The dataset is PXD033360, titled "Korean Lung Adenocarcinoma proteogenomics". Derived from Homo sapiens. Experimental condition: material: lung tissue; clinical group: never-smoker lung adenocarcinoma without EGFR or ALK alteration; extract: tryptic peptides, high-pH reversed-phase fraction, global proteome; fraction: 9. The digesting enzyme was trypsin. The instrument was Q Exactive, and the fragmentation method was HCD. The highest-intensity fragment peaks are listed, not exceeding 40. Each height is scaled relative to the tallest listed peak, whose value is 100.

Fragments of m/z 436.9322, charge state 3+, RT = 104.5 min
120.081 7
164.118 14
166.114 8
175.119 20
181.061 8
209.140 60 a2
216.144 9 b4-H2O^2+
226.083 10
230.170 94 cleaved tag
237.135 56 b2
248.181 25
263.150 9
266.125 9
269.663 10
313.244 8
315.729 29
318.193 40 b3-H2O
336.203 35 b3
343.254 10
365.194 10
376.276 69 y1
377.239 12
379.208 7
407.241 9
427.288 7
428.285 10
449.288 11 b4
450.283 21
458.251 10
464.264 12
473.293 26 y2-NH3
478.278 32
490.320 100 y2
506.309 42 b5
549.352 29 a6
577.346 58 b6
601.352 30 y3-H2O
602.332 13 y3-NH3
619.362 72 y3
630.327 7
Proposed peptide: HVVLGAIENK(+229.16) (prob. 99%)
PTMs: a TMT 6/10/11-plex tag on K10
Calculated mass: 1307.7764 Da
Precursor mass error: -1.3 ppm
Matched intensity: 71%
Bond coverage: 8 of 9
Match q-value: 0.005
Protein: N-alpha-acetyltransferase 10 (NAA10, P41227)
Position in protein: 170-179
Taxon: Homo sapiens
Order taken from the database: H1-V2